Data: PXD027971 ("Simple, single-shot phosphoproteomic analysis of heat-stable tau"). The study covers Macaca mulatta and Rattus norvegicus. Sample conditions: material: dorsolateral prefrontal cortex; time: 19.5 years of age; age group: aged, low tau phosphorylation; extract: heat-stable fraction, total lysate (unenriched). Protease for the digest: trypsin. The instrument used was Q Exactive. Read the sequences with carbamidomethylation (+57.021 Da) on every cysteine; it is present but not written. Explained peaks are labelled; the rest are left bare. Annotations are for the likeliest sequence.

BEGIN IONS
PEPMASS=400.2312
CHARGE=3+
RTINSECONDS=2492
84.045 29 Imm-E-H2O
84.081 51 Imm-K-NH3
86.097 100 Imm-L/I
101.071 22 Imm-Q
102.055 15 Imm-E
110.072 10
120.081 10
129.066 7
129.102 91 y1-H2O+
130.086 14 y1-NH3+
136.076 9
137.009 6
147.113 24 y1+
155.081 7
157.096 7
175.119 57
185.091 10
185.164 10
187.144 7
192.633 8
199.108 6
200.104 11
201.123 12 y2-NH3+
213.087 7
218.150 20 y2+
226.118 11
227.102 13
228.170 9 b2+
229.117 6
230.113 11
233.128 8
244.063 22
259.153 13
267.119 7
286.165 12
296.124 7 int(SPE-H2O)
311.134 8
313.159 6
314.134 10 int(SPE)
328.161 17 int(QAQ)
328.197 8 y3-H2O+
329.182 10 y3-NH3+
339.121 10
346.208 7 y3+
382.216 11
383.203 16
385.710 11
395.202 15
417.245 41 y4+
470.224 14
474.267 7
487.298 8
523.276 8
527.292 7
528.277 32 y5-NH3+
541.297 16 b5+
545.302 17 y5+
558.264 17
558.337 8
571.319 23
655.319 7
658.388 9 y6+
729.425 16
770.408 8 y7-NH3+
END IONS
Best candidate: VKSPELQAQAK
Match confidence: near certain
Modified residues: none; Molecular formula: C52H91N15O17; Calculated mass: 1197.6717 Da; Precursor error: +0.0 ppm; Cleavages seen: 7 of 10; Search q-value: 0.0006; Measured neutral mass: 1197.672 Da